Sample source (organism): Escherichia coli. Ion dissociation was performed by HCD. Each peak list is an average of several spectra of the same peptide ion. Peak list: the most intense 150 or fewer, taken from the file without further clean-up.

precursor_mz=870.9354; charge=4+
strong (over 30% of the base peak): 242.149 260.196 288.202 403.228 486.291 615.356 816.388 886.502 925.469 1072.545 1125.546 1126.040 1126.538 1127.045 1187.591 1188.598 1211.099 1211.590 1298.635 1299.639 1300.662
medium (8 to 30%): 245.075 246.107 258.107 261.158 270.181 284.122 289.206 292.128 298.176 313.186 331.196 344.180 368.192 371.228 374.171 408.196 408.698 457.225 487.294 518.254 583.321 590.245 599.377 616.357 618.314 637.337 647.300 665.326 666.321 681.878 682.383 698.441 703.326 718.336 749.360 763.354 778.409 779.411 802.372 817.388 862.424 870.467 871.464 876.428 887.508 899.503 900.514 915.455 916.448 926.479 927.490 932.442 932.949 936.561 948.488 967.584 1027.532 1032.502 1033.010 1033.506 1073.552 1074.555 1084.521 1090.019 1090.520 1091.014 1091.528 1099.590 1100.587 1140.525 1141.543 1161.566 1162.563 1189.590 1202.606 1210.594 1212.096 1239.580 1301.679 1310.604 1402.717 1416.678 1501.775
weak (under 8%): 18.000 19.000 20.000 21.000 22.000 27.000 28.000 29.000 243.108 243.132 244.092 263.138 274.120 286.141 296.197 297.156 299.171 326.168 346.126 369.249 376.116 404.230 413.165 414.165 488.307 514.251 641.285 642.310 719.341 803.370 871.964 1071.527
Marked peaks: 260.196 is y2; 486.291 is y4; 599.377 is y5; 698.441 is y6; 886.502 is y8; 1187.591 is y11; 1300.662 is y12; 817.388 is y30++++; 590.245 is b5; 703.326 is b6; 371.228 is y3-H2O; 244.092 is int(GEG); 246.107 is int(SAS); 286.141 is int(LN[+0.9840]G); 298.176 is int(SPL); 313.186 is int(LAQ); 326.168 is int(ETL-H2O); 344.180 is int(ETL); 346.126 is int(TDE); 374.171 is int(EML); 376.116 is int(DEM); 487.294 is y4 isotope; 887.508 is y8 isotope; 1188.598 is y11 isotope; 1189.590 is y11 2nd isotope; 1301.679 is y12 isotope
Proposed peptide: ITDEMLMSASETLAQYSPLVLN[+0.9840]GEGMVLPELK (90%)
Formula: C152H250N34O52S3
Matched intensity: 24%
Backbone bonds with an ion: 10 of 31
Source protein: NAD-dependent malic enzyme (maeA, P26616)
Location: 482-513
Stretches of unproven order: I1-T2, D3-M5, M7-V20, N22-E24, G25-M26, P29-E30, L31-K32